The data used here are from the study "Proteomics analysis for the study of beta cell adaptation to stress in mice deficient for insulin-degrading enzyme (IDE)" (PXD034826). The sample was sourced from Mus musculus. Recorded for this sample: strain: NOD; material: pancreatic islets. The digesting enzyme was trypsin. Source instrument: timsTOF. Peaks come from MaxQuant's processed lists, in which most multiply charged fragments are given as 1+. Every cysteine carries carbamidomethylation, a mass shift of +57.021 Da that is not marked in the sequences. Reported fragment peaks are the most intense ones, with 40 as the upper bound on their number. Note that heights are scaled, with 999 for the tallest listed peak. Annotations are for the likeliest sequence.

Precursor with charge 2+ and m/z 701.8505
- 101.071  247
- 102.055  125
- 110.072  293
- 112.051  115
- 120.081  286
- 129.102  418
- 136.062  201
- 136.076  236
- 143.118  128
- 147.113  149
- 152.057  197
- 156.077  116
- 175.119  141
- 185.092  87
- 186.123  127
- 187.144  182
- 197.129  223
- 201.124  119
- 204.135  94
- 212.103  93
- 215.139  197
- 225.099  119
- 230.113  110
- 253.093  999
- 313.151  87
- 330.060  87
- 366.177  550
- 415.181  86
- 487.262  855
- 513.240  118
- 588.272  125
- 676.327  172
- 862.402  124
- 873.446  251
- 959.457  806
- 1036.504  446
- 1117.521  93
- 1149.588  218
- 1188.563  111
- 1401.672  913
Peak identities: 147.113 y1+ +K; 676.327 y6+; 862.402 y7+ +W; 959.457 y8+ +P; 1117.521 y10+ +GT; 1188.563 y11+ +A; 215.139 b2+ +LT; 129.102 y1-H2O+; 197.129 b2-H2O+; 187.144 a2+; 212.103 internal-TAG-H2O; 230.113 internal-TAG; 101.071 imm. Q; 102.055 imm. E
Proposed sequence: LTAGTPWGQSQEK
Confidence in the match: high
Error: -1.7 ppm; Share of listed intensity explained: 30%; Species: Mus musculus; Observed mass: 1401.686 Da; Stretches of unproven order: L1-T2, G4-T5, G8-E12